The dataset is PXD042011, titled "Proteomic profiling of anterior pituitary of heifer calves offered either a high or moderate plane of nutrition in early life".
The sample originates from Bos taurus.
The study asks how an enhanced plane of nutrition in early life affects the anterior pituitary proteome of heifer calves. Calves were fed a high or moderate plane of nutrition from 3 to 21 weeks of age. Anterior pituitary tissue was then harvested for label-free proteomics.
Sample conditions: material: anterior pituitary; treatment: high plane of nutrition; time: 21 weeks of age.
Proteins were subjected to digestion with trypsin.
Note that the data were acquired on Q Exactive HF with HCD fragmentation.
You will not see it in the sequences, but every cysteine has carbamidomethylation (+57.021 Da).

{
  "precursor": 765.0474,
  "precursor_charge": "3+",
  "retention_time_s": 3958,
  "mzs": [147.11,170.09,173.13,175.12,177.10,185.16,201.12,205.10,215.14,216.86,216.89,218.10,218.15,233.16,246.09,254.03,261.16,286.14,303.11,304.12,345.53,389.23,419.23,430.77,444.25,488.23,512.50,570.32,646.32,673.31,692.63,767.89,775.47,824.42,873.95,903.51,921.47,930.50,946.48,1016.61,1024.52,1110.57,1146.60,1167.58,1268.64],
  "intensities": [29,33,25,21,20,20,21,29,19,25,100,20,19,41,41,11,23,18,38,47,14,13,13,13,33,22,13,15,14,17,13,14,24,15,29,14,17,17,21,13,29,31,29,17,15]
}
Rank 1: NMGMIVINEGSLDGTRETLSR
Conf.: 0.90
PTMs: none; Theoretical neutral mass: 2292.1202 Da; Error: +0.1 ppm; Bonds covered: 7 of 20; Source protein: Probable phospholipid-transporting ATPase IA (ATP8A1, Q29449); Protein positions: 690-710; Species: Bos taurus; Observed mass: 2292.120 Da; Residues the ladder does not order: N1-M2, N8-S20
Peak identities: 246.09 = b2, 303.11 = b3, 1024.52 = y19^2, 873.95 = y16^2, 175.12 = y1, 218.10 = a2, 286.14 = internal-LDG, 930.50 = y17^2, 824.42 = y15^2, 646.32 = b6, 767.89 = y14^2